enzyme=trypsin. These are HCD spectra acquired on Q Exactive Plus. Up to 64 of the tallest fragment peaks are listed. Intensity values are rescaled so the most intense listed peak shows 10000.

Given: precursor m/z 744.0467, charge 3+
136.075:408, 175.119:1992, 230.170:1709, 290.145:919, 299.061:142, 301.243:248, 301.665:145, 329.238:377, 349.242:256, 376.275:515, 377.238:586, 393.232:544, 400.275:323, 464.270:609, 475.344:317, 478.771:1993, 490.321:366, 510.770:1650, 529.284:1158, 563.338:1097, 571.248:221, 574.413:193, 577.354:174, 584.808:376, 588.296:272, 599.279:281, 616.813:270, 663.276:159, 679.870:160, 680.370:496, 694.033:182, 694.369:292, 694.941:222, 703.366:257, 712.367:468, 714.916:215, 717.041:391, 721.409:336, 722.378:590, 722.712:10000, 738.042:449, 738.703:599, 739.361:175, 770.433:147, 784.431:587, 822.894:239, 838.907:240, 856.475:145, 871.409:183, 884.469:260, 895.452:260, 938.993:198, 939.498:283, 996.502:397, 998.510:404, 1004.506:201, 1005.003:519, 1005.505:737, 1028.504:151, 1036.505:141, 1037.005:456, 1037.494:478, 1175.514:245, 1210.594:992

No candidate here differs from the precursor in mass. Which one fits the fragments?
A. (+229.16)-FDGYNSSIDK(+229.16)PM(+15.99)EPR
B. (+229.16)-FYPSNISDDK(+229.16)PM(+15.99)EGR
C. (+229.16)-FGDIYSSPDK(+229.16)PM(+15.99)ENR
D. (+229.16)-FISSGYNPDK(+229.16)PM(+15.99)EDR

D, which is (+229.16)-FISSGYNPDK(+229.16)PM(+15.99)EDR.

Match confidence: almost certain, 98%
Fragment annotation:
immonium Y: 136.075
y1: 175.119
whole tag: 230.170
y2: 290.145
a1: 349.242
b1: 377.238
y6-64^2+: 478.771
b2: 490.321
y6^2+: 510.770
b3: 577.354
y8-64^2+: 584.808
y5-64: 599.279
y8^2+: 616.813
y5: 663.276
b5: 721.409
precursor-64^3+: 722.712
precursor-18^3+: 738.042
b10^2+: 784.431
a6: 856.475
b6: 884.469
b7: 998.510
b14^2+: 1028.504
b9: 1210.594